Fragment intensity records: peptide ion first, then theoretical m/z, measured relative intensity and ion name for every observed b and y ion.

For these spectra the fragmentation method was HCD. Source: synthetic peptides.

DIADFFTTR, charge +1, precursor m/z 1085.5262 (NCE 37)
(175.119, 390) y_1
(229.118, 559) b_2
(276.167, 110) y_2
(300.155, 260) b_3
(377.214, 90) y_3
(415.182, 509) b_4
(524.283, 100) y_4
(562.251, 100) b_5
(671.351, 999) y_5
(709.319, 20) b_6
(786.378, 40) y_6
(857.415, 20) y_7
(970.499, 290) y_8

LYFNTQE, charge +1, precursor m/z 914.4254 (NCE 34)
(276.119, 300) y_2
(277.155, 999) b_2
(377.167, 210) y_3
(424.223, 150) b_3
(491.210, 60) y_4
(639.314, 120) b_5

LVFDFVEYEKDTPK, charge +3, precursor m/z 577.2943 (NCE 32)
(147.113, 110) y_1
(213.160, 929) b_2
(244.166, 629) y_2
(345.213, 330) y_3
(360.228, 10) b_3
(440.724, 60) y_7++
(460.240, 160) y_4
(475.255, 20) b_4
(505.245, 130) y_8++
(554.780, 280) y_9++
(588.335, 240) y_5
(628.314, 609) y_10++
(685.827, 470) y_11++
(717.378, 280) y_6
(759.362, 999) y_12++
(808.896, 120) y_13++
(880.441, 589) y_7
(1009.484, 919) y_8
(1108.552, 380) y_9
(1255.620, 130) y_10
(1370.647, 80) y_11

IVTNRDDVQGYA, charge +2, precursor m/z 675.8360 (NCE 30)
(213.160, 320) b_2
(253.118, 370) y_2
(310.140, 110) y_3
(314.207, 40) b_3
(407.706, 30) b_7++
(438.198, 70) y_4
(457.241, 100) b_8++
(521.270, 100) b_9++
(549.781, 230) b_10++
(631.312, 50) b_11++
(699.378, 40) b_6
(814.405, 440) b_7
(913.474, 519) b_8
(1037.465, 60) y_9
(1041.532, 639) b_9
(1098.554, 999) b_10
(1138.512, 490) y_10
(1237.581, 50) y_11

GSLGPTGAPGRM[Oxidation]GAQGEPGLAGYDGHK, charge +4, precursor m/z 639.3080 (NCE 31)
(145.061, 43) b_2
(147.113, 43) y_1
(258.145, 54) b_3
(284.172, 43) y_2
(310.145, 21) y_5++
(315.166, 215) b_4
(338.656, 64) y_6++
(341.193, 183) y_3
(374.175, 172) y_7++
(430.717, 43) y_8++
(456.220, 118) y_4
(486.232, 32) y_15+++
(507.754, 902) y_10++
(513.267, 21) b_6
(549.772, 54) b_12++
(570.288, 21) b_7
(600.786, 32) y_12++
(606.285, 32) y_18+++
(619.283, 118) y_5
(638.636, 269) y_19+++
(641.325, 54) b_8
(662.315, 43) y_20+++
(676.305, 698) y_6
(677.830, 32) b_15++
(681.322, 54) y_21+++
(706.341, 32) b_16++
(715.004, 43) y_22+++
(747.342, 999) y_7
(766.362, 97) y_24+++
(770.862, 118) b_17++
(803.373, 21) b_26+++
(847.899, 129) b_19++
(860.426, 107) y_8
(904.441, 11) b_20++
(917.448, 183) y_9
(957.450, 365) y_19++
(992.968, 21) y_20++
(1014.500, 559) y_10
(1021.479, 107) y_21++
(1072.003, 75) y_22++
(1200.564, 54) y_12

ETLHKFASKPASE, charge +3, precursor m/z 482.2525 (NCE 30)
(148.060, 999) y_1
(231.098, 122) b_2
(235.092, 567) y_2
(306.130, 27) y_3
(378.706, 40) b_6++
(403.182, 756) y_4
(414.224, 27) b_7++
(481.241, 67) b_4
(521.788, 40) b_9++
(531.277, 162) y_5
(551.288, 729) y_10++
(607.830, 378) y_11++
(609.336, 67) b_5
(618.309, 635) y_6
(649.349, 175) b_12++
(658.354, 257) y_12++
(689.346, 607) y_7
(827.441, 54) b_7
(836.415, 378) y_8
(914.473, 67) b_8
(964.510, 149) y_9

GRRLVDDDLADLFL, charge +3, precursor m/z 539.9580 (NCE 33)
(132.102, 90) y_1
(279.170, 70) y_2
(349.209, 50) b_6++
(406.722, 60) b_7++
(464.236, 100) b_8++
(520.778, 30) b_9++
(556.296, 40) b_10++
(613.810, 999) b_11++
(670.352, 290) b_12++
(743.886, 80) b_13++

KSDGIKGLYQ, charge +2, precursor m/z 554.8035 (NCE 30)
(147.076, 999) y_1
(216.134, 40) b_2
(310.140, 240) y_2
(331.161, 40) b_3
(480.245, 30) y_4
(481.769, 70) b_9++
(501.267, 120) b_5
(608.340, 110) y_5
(629.362, 70) b_6
(778.446, 80) y_7
(799.467, 120) b_8
(893.473, 90) y_8
(962.531, 220) b_9
(980.505, 230) y_9

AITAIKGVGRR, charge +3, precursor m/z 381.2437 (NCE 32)
(175.119, 320) y_1
(185.128, 100) b_2
(272.669, 50) y_5++
(286.176, 30) b_3
(328.211, 70) b_7++
(336.717, 220) y_6++
(393.259, 230) y_7++
(428.777, 320) y_8++
(470.297, 90) b_5
(479.301, 999) y_9++
(487.310, 30) y_4
(535.843, 70) y_10++
(544.331, 210) y_5
(672.426, 110) y_6
(785.510, 20) y_7

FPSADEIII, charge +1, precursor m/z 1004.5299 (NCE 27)
(245.128, 70) b_2
(245.186, 30) y_2
(332.160, 50) b_3
(403.198, 70) b_4
(518.225, 230) b_5
(647.267, 559) b_6
(760.351, 999) b_7
(857.461, 70) y_8
(873.435, 490) b_8

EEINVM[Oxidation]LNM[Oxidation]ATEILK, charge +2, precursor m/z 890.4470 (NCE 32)
(147.113, 250) y_1
(259.092, 999) b_2
(260.197, 380) y_2
(372.177, 180) b_3
(373.281, 170) y_3
(411.225, 30) y_7++
(486.219, 250) b_4
(502.324, 210) y_4
(585.288, 220) b_5
(598.307, 130) y_10++
(603.371, 250) y_5
(647.841, 50) y_11++
(674.408, 220) y_6
(732.323, 100) b_6
(761.404, 60) y_13++
(821.444, 200) y_7
(845.407, 20) b_7
(935.487, 619) y_8
(1048.571, 629) y_9
(1195.606, 699) y_10
(1294.675, 240) y_11
(1408.717, 170) y_12
(1521.802, 20) y_13

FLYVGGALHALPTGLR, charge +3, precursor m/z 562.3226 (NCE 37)
(175.119, 170) y_1
(261.160, 500) b_2
(288.203, 10) y_2
(345.224, 40) y_3
(424.223, 80) b_3
(432.756, 440) y_8++
(446.272, 40) y_4
(489.298, 60) y_9++
(524.817, 20) y_10++
(543.325, 799) y_5
(553.327, 70) y_11++
(581.838, 360) y_12++
(620.348, 130) b_12++
(631.372, 230) y_13++
(656.409, 509) y_6
(712.904, 190) y_14++
(727.446, 999) y_7
(864.505, 689) y_8
(977.589, 150) y_9
(1048.626, 30) y_10
(1105.648, 30) y_11
(1162.669, 310) y_12
(1261.738, 30) y_13

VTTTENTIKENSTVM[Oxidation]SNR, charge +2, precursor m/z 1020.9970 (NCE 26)
(175.119, 90) y_1
(376.194, 180) y_3
(523.229, 440) y_4
(622.298, 90) y_5
(646.304, 90) b_6
(723.345, 130) y_6
(747.352, 140) b_7
(755.370, 470) y_13++
(810.377, 280) y_7
(819.891, 150) y_14++
(860.436, 310) b_8
(870.415, 280) y_15++
(920.939, 539) y_16++
(924.420, 549) y_8
(971.463, 140) y_17++
(1053.463, 999) y_9
(1117.573, 529) b_10
(1181.558, 999) y_10
(1294.642, 150) y_11

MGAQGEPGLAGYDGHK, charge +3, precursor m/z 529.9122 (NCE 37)
(147.113, 120) y_1
(189.069, 330) b_2
(260.106, 190) b_3
(284.172, 190) y_2
(338.656, 90) y_6++
(341.193, 410) y_3
(374.175, 30) y_7++
(388.165, 140) b_4
(445.186, 100) b_5
(456.220, 320) y_4
(507.754, 250) y_10++
(574.229, 310) b_6
(619.283, 230) y_5
(676.305, 999) y_6
(728.303, 500) b_8
(747.342, 939) y_7
(841.387, 80) b_9
(860.426, 130) y_8
(917.448, 310) y_9
(1014.500, 470) y_10
(1200.564, 30) y_12